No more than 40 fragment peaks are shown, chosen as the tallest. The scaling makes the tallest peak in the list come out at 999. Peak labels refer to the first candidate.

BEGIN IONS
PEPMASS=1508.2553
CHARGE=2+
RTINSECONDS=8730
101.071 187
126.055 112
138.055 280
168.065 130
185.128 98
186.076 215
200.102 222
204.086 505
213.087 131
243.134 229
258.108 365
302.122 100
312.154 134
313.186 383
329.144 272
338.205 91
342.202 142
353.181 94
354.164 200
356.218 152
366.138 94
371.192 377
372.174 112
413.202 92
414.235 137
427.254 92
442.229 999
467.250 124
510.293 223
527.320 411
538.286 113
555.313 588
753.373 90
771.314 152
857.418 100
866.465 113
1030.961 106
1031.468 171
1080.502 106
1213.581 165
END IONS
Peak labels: b2 +LA = 185.128 | b3 +Q = 313.186 | b4 +E = 442.229 | b5 +L = 555.313 | b8 +PDV = 866.465 | b5-NH3 = 538.286 | a4 = 414.235 | a5 = 527.320 | internal PDV = 312.154 | internal AQE = 329.144 | internal LEV = 342.202 | internal QEL-H2O = 353.181 | internal LEE-H2O = 354.164 | internal QEL = 371.192 | internal LEE = 372.174 | internal PDVT = 413.202 | immonium Q = 101.071
Leading candidate: LAQELPDVTNEDSAFQKDLEELEVILG - uncertain

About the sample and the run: Material from Mus musculus was analysed. Experimental condition: genotype: wild type; material: intestine; extract: integral membrane fraction (carbonate-extracted); time: adult. Digest: trypsin.